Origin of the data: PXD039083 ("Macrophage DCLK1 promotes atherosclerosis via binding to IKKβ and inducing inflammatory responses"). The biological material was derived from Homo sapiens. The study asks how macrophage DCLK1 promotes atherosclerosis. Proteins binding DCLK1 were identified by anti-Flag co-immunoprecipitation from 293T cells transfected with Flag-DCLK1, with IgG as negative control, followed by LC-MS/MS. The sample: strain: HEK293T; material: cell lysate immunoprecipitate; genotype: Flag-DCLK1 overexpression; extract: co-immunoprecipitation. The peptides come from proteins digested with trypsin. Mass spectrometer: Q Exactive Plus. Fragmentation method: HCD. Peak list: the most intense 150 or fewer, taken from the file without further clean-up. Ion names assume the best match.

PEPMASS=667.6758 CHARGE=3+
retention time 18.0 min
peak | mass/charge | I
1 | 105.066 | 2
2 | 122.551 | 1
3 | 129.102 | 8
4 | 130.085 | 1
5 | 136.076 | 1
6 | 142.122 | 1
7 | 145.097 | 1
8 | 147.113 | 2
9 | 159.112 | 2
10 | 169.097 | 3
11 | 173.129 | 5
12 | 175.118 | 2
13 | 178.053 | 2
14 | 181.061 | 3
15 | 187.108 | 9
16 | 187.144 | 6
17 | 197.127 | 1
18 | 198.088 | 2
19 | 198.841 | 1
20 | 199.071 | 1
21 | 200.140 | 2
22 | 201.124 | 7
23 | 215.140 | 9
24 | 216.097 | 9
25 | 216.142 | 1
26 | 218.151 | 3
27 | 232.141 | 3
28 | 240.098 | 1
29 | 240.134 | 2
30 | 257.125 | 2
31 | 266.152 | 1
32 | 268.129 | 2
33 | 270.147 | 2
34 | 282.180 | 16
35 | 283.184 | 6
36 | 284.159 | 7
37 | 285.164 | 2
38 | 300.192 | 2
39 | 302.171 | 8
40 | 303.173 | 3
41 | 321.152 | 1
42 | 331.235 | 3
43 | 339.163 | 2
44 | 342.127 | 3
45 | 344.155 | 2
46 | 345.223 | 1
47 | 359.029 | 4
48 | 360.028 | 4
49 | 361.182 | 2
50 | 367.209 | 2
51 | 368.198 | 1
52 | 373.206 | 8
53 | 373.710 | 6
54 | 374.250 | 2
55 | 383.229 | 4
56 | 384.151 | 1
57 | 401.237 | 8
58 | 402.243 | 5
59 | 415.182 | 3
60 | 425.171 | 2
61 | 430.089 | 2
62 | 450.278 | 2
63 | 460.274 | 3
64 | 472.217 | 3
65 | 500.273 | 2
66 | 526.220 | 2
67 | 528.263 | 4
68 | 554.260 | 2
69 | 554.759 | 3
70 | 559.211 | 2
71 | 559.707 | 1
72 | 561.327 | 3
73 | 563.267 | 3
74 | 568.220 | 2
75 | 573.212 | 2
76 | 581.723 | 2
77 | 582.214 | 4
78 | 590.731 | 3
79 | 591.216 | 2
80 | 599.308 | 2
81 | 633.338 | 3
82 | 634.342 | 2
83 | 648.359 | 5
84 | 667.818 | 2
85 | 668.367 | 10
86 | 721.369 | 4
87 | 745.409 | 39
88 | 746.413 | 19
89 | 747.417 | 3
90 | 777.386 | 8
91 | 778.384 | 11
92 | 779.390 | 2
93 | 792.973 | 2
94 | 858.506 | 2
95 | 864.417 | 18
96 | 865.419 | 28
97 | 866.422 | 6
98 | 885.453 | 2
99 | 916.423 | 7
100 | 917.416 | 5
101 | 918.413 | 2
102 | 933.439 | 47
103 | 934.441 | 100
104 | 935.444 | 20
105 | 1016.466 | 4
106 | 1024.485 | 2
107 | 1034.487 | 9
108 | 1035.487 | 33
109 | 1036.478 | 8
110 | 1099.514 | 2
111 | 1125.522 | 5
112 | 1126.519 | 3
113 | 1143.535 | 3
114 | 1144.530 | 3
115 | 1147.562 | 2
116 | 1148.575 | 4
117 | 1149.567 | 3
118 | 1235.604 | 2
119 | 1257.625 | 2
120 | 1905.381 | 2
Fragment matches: 129.102 (y1-H2O) | 130.085 (y1-NH3) | 147.113 (y1) | 198.088 (b2-H2O) | 199.071 (b2-NH3) | 200.140 (y2-H2O) | 201.124 (y2-NH3) | 216.097 (b2) | 218.151 (y2) | 331.235 (y3) | 344.155 (b3) | 373.206 (y7 2+) | 373.710 (y7 2+ 13C) | 460.274 (y4) | 472.217 (b4) | 561.327 (y5) | 563.267 (b10-H2O 2+) | 648.359 (y6) | 745.409 (y7) | 746.413 (y7 13C) | 747.417 (y7 13C2) | 858.506 (y8) | 1024.485 (b9-H2O) | 1125.522 (b10-H2O) | 1126.519 (b10-H2O 13C) | 1143.535 (b10) | 1144.530 (b10 13C)
Match: SQQQKPEDTTIPSTELAK (prob. 99%)
Modifications: none | Elemental formula: C84H141N23O33 | Precursor mass error: -0.3 ppm | Intensity explained: 22% | Protein: 26S proteasome non-ATPase regulatory subunit 8 (PSMD8, P48556) | Location: 320-337 | Observed mass: 2000.006 Da | Residues the ladder does not order: S1-Q2, K5-T10